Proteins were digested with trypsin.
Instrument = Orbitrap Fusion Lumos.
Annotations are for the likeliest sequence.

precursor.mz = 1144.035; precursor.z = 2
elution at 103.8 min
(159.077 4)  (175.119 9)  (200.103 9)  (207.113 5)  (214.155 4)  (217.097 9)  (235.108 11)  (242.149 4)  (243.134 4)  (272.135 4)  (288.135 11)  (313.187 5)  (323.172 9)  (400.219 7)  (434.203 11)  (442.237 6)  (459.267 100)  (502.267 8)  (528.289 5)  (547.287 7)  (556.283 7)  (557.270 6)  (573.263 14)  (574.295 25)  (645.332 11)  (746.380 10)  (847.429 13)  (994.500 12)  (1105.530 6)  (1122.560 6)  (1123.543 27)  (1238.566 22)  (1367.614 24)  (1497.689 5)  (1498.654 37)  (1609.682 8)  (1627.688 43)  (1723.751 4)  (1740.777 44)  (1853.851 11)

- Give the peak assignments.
  175.119 = y1 +R | 459.267 = y4 +GLN | 574.295 = y5 +N[+0.9840] | 645.332 = y6 +A | 746.380 = y7 +T | 847.429 = y8 +T | 994.500 = y9 +F | 1123.543 = y10 +E | 1238.566 = y11 +D | 1367.614 = y12 +E | 1498.654 = y13 +M | 1627.688 = y14 +E | 1740.777 = y15 +L | 1853.851 = y16 +L | 235.108 = b2 +FS | 434.203 = b4 +AQ | 547.287 = b5 +L | 272.135 = y2-NH3 | 442.237 = y4-NH3 | 557.270 = y5-NH3 | 1105.530 = y10-H2O | 1609.682 = y14-H2O | 1723.751 = y15-NH3 | 217.097 = b2-H2O | 288.135 = b3-H2O | 207.113 = a2 | 159.077 = int SA | 200.103 = int AQ | 214.155 = int QL-CO | 242.149 = int QL | 243.134 = int LE | 313.187 = int AQL | 400.219 = int SAQL

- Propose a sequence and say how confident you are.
  1) FSAQLLEMEDEFTTAN[+0.9840]GLNR | firm